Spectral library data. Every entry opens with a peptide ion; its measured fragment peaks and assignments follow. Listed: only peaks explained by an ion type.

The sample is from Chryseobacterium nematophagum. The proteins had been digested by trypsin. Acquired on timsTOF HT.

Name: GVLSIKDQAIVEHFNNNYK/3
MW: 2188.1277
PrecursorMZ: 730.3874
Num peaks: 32
310.178 12 y2
339.202 19 b4-H2O
357.213 14 b4
452.287 13 b5-H2O
538.260 15 y4
652.309 26 y5
695.887 15 b13(2+)
713.427 15 b7
738.868 11 y12(2+)
799.371 64 y6
841.479 17 b8
912.515 56 b9
936.435 94 y7
1025.597 39 b10
1048.460 13 y8-NH3
1065.477 67 y8
1147.520 12 y9-NH3
1164.544 79 y9
1253.714 12 b12
1277.635 12 y10
1537.841 19 b14
1591.751 53 y13
1719.850 141 y14
1832.932 62 y15
1879.970 43 b17
1901.945 24 y16-H2O
1919.966 207 y16
2015.033 33 y17-H2O
2033.050 209 y17
2043.019 12 b18
2132.106 12 y18
2189.140 999 prec
Conf.: almost certain, 99%